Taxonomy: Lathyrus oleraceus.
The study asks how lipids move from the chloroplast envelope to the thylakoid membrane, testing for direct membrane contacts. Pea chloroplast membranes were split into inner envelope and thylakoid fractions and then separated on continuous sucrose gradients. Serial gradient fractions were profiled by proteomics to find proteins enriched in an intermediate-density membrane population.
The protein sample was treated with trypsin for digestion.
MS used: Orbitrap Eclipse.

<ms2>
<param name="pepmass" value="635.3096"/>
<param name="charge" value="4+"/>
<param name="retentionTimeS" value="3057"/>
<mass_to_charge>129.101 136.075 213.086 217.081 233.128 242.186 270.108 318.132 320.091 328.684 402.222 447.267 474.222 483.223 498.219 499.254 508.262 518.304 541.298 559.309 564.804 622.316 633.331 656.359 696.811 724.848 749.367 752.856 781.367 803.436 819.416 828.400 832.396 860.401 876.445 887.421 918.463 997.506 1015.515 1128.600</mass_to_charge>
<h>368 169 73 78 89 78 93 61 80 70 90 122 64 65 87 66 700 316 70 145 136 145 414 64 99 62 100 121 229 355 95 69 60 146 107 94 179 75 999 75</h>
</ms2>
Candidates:
#1 IKTDTPYGTGGGM[Oxidation]DLPN[Deamidated]GLDASGRK, probability 99%
Modified residues: oxidation on M13 and deamidation on N17
Theoretical neutral mass: 2537.2068 Da
Error: +1.0 ppm
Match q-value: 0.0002
From protein: Photosystem II 10 kDa polypeptide, chloroplastic (KIW84_010153, A0A9D5BDU1)
Protein positions: 43-67
Organism: Pisum sativum
Residues the ladder does not order: I1-K2, T3-T5, G11-M13, G18-L19, S22-K25
Peak annotations:
y1-H2O 129.101
Y immonium 136.075
internal PN[Deamidated] 213.086
internal TD 217.081
b2 242.186
internal PN[Deamidated]G 270.108
internal TDT 318.132
internal GM[Oxidation]D 320.091
b6 2+ 328.684
y8 2+ 402.222
y4 447.267
internal PN[Deamidated]GLD 498.219
y10-H2O 2+ 499.254
y10 2+ 508.262
y5 518.304
b5-H2O 541.298
b5 559.309
y11 2+ 564.804
y12 2+ 622.316
y6 633.331
b6 656.359
b14-H2O 2+ 696.811
y16-CH4SO 2+ 749.367
y15 2+ 752.856
y16 2+ 781.367
y8 803.436
b7 819.416
y18-CH4SO 2+ 828.400
y18 2+ 860.401
b8 876.445
y9 918.463
y10-H2O 997.506
y10 1015.515
y11 1128.600